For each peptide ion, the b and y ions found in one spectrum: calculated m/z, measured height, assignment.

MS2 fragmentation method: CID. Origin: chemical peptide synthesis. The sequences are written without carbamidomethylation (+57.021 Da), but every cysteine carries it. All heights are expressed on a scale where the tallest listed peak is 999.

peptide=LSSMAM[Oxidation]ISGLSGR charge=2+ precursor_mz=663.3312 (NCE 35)
576.310;999(y_6+) 489.278;569(y_5+)
836.429;559(y_8+) 907.467;559(y_9+)
563.273;460(y_11++) 689.394;440(y_7+)
319.172;340(y_3+) 837.384;270(b_8+)
750.352;260(b_7+) 1007.490;260(b_10+)
606.789;170(y_12++) 637.268;170(b_6+)
490.233;150(b_5+) 1125.539;140(y_11+)
1038.507;120(y_10+) 454.237;110(y_9++)
432.257;100(y_4+) 232.140;90(y_2+)
1094.522;90(b_11+) 419.196;80(b_4+)
894.406;80(b_9+) 519.757;60(y_10++)
288.155;40(b_3+) 1151.543;20(b_12+)
1212.571;20(y_12+)

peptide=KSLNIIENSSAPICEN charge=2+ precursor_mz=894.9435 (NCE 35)
1157.616;999(b_11+) 632.271;989(y_5+)
877.372;220(y_8+) 669.429;190(b_6+)
828.917;190(b_15++) 1367.753;190(b_13+)
422.134;150(y_3+) 703.308;150(y_6+)
798.472;140(b_7+) 1086.579;140(b_10+)
1120.458;140(y_10+) 556.345;100(b_5+)
991.415;100(y_9+) 500.277;90(b_9++)
1233.542;90(y_11+) 999.547;80(b_9+)
790.340;70(y_7+) 912.515;60(b_8+)
764.395;50(b_14++) 1527.784;30(b_14+)
1346.626;20(y_12+) 535.218;10(y_4+)
1254.669;10(b_12+)

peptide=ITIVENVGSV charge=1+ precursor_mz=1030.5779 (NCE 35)
913.499;999(b_9+) 769.445;470(b_7+)
826.467;220(b_8+) 604.294;90(y_6+)
670.377;90(b_6+) 703.362;90(y_7+)
816.446;70(y_8+) 475.251;50(y_5+)
556.334;50(b_5+) 917.494;30(y_9+)
427.292;20(b_4+)

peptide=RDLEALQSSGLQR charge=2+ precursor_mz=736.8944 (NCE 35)
959.527;999(y_9+) 1201.654;685(y_11+)
514.262;568(b_4+) 826.442;470(b_7+)
1298.670;470(b_12+) 698.383;431(b_6+)
1316.680;353(y_12+) 1170.611;294(b_11+)
1057.527;274(b_10+) 272.135;255(b_2+)
647.347;255(y_6+) 888.490;255(y_8+)
585.299;235(b_5+) 775.406;215(y_7+)
1088.569;176(y_10+) 913.474;157(b_8+)
1000.506;157(b_9+) 560.315;137(y_5+)
473.283;118(y_4+) 385.219;98(b_3+)
303.178;39(y_2+) 457.241;39(b_8++)
416.262;20(y_3+)

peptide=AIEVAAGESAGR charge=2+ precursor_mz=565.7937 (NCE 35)
576.274;999(y_6+) 647.311;714(y_7+)
555.314;630(b_6+) 718.348;606(y_8+)
484.277;595(b_5+) 519.252;547(y_5+)
473.733;428(y_10++) 741.378;428(b_8+)
390.210;392(y_4+) 817.416;380(y_9+)
413.239;274(b_4+) 828.410;262(b_9+)
303.178;238(y_3+) 612.335;226(b_7+)
946.459;202(y_10+) 314.171;190(b_3+)
232.140;166(y_2+) 530.275;166(y_11++)
899.447;131(b_10+) 185.128;95(b_2+)
956.468;83(b_11+) 409.212;48(y_9++)
359.678;36(y_8++) 175.119;24(y_1+)
288.640;24(y_6++) 324.159;24(y_7++)

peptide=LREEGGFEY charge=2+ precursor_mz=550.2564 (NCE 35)
918.432;999(b_8+) 459.719;559(b_8++)
789.389;460(b_7+) 182.081;280(y_1+)
293.153;240(b_5++) 528.278;120(b_4+)
642.321;100(b_6+) 311.124;70(y_2+)
399.235;50(b_3+) 270.192;40(b_2+)
395.198;40(b_7++) 458.192;40(y_3+)
585.299;40(b_5+) 572.235;30(y_5+)
830.320;30(y_7+) 515.214;10(y_4+)
701.278;10(y_6+)

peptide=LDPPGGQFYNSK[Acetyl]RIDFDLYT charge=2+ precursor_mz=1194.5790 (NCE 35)
1080.523;999(y_18++) 1135.050;240(b_19++)
1053.518;70(b_18++) 1176.532;70(b_11+)
939.463;40(b_16++) 751.873;20(b_13++)
996.976;20(b_17++) 975.457;10(b_9+)
1031.997;10(y_17++) 1346.638;10(b_12+)
1413.701;10(y_11+) 1502.739;10(b_13+)
1576.764;10(y_12+) 1615.823;10(b_14+)
1730.850;10(b_15+)

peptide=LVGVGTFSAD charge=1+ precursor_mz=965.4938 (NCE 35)
753.341;999(y_8+) 832.456;500(b_9+)
696.320;310(y_7+) 674.387;300(b_7+)
597.251;180(y_6+) 761.419;150(b_8+)
527.319;80(b_6+) 852.410;60(y_9+)
439.182;20(y_4+) 540.230;20(y_5+)

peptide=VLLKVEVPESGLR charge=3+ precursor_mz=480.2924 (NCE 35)
329.680;999(y_6++) 781.518;460(b_7+)
613.859;260(y_11++) 658.352;200(y_6+)
391.263;120(b_7++) 432.257;120(y_4+)
213.160;90(b_2+) 682.450;80(b_6+)
561.299;60(y_5+) 345.224;40(y_3+)
504.310;40(b_9++) 227.673;30(b_4++)
379.214;30(y_7++) 439.789;30(b_8++)
670.401;30(y_12++) 326.244;20(b_3+)
547.826;20(b_10++) 557.317;20(y_10++)

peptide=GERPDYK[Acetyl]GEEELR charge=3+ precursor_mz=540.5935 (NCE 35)
444.714;999(b_7++) 732.352;699(y_6+)
288.203;210(y_2+) 473.225;130(b_8++)
546.288;110(y_4+) 723.331;110(b_12++)
451.733;100(y_7++) 666.789;100(b_11++)
602.267;80(b_10++) 639.304;80(y_10++)
343.172;70(b_3+) 417.246;70(y_3+)
533.264;70(y_8++) 675.331;70(y_5+)
718.315;70(b_6+) 888.421;70(b_7+)
366.680;60(y_6++) 555.252;50(b_5+)
717.355;50(y_11++) 175.119;30(y_1+)
187.071;20(b_2+) 359.661;20(b_6++)
945.442;20(b_8+) 338.169;10(y_5++)
902.458;10(y_7+)